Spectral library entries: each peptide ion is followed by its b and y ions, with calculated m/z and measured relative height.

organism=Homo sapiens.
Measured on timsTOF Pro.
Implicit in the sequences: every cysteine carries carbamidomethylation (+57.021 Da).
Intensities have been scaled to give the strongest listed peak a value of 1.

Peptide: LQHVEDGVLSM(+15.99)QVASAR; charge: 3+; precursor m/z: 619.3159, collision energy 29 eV
333.1881/0.375 "y3"
389.6974/0.418 "y7^2+"
404.2252/0.418 "y4"
433.2134/0.445 "y8^2+"
478.2773/0.207 "b4"
489.7555/0.387 "y9^2+"
503.2936/1.000 "y5"
607.3198/0.133 "b5"
613.2977/0.445 "b11^2+"
631.3522/0.797 "y6"
677.3270/0.379 "b12^2+"
722.3468/0.371 "b6"
778.3876/0.238 "y7"
779.3682/0.266 "b7"
841.4144/0.508 "b16^2+"
865.4196/0.695 "y8"
878.4366/0.266 "b8"
978.5037/0.445 "y9"
991.5208/0.035 "b9"
1078.5527/0.148 "b10"
1225.5881/0.098 "b11"

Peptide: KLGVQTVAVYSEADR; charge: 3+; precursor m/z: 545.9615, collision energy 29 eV
314.1949/0.664 "b6^2+"
361.1830/0.398 "y3"
370.6641/0.540 "y6^2+"
398.2762/0.219 "b4"
399.2476/0.215 "b8^2+"
490.2256/0.551 "y4"
526.3348/0.307 "b5"
577.2576/1.000 "y5"
627.3824/0.540 "b6"
726.4509/0.245 "b7"
740.3210/0.643 "y6"
797.4880/0.464 "b8"
839.3893/0.489 "y7"
896.5564/0.131 "b9"
910.4265/0.288 "y8"

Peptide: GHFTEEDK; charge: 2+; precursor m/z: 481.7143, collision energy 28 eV
195.0876/0.467 "b2"
262.1397/0.261 "y2"
342.1561/0.528 "b3"
391.1823/0.600 "y3"
520.2249/0.439 "y4"
572.2463/0.389 "b5"
621.2726/0.483 "y5"
701.2889/0.417 "b6"
768.3410/1.000 "y6"
816.3159/0.306 "b7"

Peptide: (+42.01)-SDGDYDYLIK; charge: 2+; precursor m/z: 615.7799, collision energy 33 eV
260.1969/0.784 "y2"
302.0983/0.525 "b3"
373.2809/0.065 "y3"
417.1252/0.626 "b4"
536.3442/0.719 "y4"
651.3712/0.741 "y5"
814.4345/1.000 "y6"
929.4615/0.158 "y7"
986.4829/0.899 "y8"